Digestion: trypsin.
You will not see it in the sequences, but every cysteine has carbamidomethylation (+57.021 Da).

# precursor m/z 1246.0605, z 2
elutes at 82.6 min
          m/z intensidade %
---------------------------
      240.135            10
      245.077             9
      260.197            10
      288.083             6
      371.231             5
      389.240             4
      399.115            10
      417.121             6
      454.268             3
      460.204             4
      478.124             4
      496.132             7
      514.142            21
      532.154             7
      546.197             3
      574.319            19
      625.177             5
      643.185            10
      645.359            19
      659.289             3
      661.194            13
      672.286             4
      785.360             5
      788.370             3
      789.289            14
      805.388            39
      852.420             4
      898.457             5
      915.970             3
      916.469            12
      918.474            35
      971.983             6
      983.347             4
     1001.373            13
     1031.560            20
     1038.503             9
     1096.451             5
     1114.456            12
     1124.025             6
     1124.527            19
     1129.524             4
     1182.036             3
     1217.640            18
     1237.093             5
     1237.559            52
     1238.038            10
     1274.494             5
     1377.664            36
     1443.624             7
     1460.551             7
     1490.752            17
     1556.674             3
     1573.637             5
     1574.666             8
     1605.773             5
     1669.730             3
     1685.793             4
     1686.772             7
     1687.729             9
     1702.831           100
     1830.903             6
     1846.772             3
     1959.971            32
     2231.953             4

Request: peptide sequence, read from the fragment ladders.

Precursor (2+) at m/z 1246.0605: neutral mass 2490.106 Da.

y series, read from the C-terminus, beginning at water plus a proton (19.018):
y2 260.197: +241.179 = a gap that fits K + L/I (order open)
y3 389.240: +129.043 = E
y5 574.319: +185.079 = a gap that fits A + N, or G + Q (order open)
y6 645.359: +71.040 = A
y7 805.388: +160.029 = C(+57.02)
y8 918.474: +113.086 = L/I
y9 1031.560: +113.086 = L/I
y10 1217.640: +186.080 = W
y11 1377.664: +160.024 = C(+57.02)
y12 1490.752: +113.088 = L/I
y13 1605.773: +115.021 = D
y14 1702.831: +97.058 = P
y16 1959.971: +257.140 = a gap that fits E + K, or R + T (order open)
From: last y ion; to: whole peptide (MH+); difference: 531.14 = a gap, not read here

Starting from a proton (1.007), the b series reads from the N-terminus:
b2 245.077: +244.070 = a gap that fits D + E, or M(+15.99) + P (order open)
b4 417.121: +172.044 = a gap that fits D + G (order open)
b5 532.154: +115.033 = D
b6 661.194: +129.040 = E
b7 789.289: +128.095 = K
b9 1001.373: +212.084 = a gap that fits D + P (order open)
b10 1114.456: +113.083 = L/I
b11 1274.494: +160.038 = C(+57.02)
b 1846.772: +572.278 = a gap, not read here

Partial sequence: [244.070 Da][172.044 Da]DEKPDLCWLLCA[185.079 Da]E[241.179 Da]. L is written for L/I.

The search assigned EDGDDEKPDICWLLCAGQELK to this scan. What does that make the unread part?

ED accounts for the 244.070 gap (calc. 244.070).
GD accounts for the 172.044 gap (calc. 172.048).
GQ accounts for the 185.079 gap (calc. 185.080).
LK accounts for the 241.179 gap (calc. 241.179).
Whole peptide: calculated 2490.104 Da, measured 2490.106.

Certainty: 99%
Explained peaks: 260.197 = y2 | 389.240 = y3 | 574.319 = y5 | 645.359 = y6 | 805.388 = y7 | 918.474 = y8 | 1031.560 = y9 | 1217.640 = y10 | 1377.664 = y11 | 1490.752 = y12 | 1605.773 = y13 | 1702.831 = y14 | 1830.903 = y15 | 915.970 = y15++ | 1959.971 = y16 | 1124.025 = y19++ | 245.077 = b2 | 417.121 = b4 | 532.154 = b5 | 661.194 = b6 | 789.289 = b7 | 1001.373 = b9 | 1114.456 = b10 | 1274.494 = b11 | 1460.551 = b12 | 1573.637 = b13 | 1846.772 = b15 | 2231.953 = b19 | 371.231 = y3-H2O | 788.370 = y7-NH3 | 1685.793 = y14-NH3 | 971.983 = y16-NH3++ | 399.115 = b4-H2O | 514.142 = b5-H2O | 643.185 = b6-H2O | 983.347 = b9-H2O | 1096.451 = b10-H2O | 1669.730 = b14-NH3 | 1237.559 = precursor-NH3++ | 288.083 = DGD internal | 454.268 = KPDI internal | 460.204 = ICW internal | 672.286 = PDICW internal